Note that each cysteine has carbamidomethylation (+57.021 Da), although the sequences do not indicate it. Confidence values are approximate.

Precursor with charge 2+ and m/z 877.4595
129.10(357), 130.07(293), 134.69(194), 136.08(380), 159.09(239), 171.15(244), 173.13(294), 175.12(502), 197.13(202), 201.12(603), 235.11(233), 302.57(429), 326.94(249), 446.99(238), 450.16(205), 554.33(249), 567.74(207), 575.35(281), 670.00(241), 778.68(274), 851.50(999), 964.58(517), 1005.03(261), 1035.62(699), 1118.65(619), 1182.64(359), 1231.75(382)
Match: TNDQLM(ox)AIYLSSLIR
Estimated confidence: 90%
Alternatives: n/a
Chemical formula: C76H128N20O25S
Calculated monoisotopic mass: 1752.9080 Da
Explained intensity: 45%
Backbone bonds with an ion: 6 of 14
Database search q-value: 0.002
Species: Aspergillus brasiliensis
Precursor neutral mass: 1752.904 Da
Fragment annotation: 175.12 -> y(1), 575.35 -> y(5), 851.50 -> y(7), 964.58 -> y(8), 1035.62 -> y(9), 1182.64 -> y(10), 1118.65 -> y(10)-64, 136.08 -> immonium Y

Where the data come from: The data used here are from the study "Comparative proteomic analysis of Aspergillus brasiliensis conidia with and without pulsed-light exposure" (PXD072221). Organism: Aspergillus brasiliensis CBS 101740. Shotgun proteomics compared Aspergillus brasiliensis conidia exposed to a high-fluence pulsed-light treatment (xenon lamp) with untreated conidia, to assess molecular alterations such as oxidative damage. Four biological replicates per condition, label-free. Recorded for this sample: strain: CBS 101740; material: conidia; treatment: pulsed light; dose: 1.24 J/cm2. Proteolysis was carried out with trypsin. Note that the instrument was Q Exactive HF.